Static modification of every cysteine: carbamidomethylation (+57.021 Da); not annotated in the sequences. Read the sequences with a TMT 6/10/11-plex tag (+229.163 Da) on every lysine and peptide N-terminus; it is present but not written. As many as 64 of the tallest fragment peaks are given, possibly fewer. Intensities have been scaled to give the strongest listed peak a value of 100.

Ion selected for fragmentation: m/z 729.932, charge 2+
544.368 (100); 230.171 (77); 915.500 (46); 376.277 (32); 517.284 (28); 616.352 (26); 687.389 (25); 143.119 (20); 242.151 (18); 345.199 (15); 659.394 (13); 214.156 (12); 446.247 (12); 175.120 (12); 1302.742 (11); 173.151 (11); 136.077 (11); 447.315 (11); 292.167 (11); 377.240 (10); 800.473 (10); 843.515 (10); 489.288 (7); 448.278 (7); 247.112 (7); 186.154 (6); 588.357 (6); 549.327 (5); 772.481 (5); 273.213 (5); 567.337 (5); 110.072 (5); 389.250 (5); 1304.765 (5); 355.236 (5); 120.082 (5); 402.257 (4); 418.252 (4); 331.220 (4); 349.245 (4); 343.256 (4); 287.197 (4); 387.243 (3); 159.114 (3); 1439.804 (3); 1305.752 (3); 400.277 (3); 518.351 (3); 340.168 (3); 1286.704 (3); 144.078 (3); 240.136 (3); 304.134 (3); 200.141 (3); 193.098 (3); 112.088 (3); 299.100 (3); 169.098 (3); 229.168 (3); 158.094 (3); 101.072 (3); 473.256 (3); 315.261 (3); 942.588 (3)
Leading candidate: DTAVAIDPAK
Confidence: very high
Modifications: only the fixed ones | Calculated monoisotopic mass: 1457.8495 Da | Bonds covered: 9 of 9 | Observed mass: 1457.849 Da
Fragment ions: 169.098 internal PA | 230.171 whole tag | 242.151 internal AVA | 345.199 b1 | 355.236 internal AVAI | 376.277 y1 | 418.252 a2 | 446.247 b2 | 447.315 y2 | 489.288 a3 | 517.284 b3 | 544.368 y3 | 549.327 y9-NH3++ | 588.357 a4 | 616.352 b4 | 659.394 y4 | 687.389 b5 | 772.481 y5 | 800.473 b6 | 843.515 y6 | 915.500 b7 | 942.588 y7

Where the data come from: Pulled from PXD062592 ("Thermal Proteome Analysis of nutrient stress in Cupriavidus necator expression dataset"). The biological material was derived from Cupriavidus necator H16. Recorded for this sample: strain: H16; material: cells. The enzyme used for digestion was trypsin. What were the spectra measured on? Q Exactive. Where isotope peaks gave a fragment's charge, it was converted to its singly charged m/z.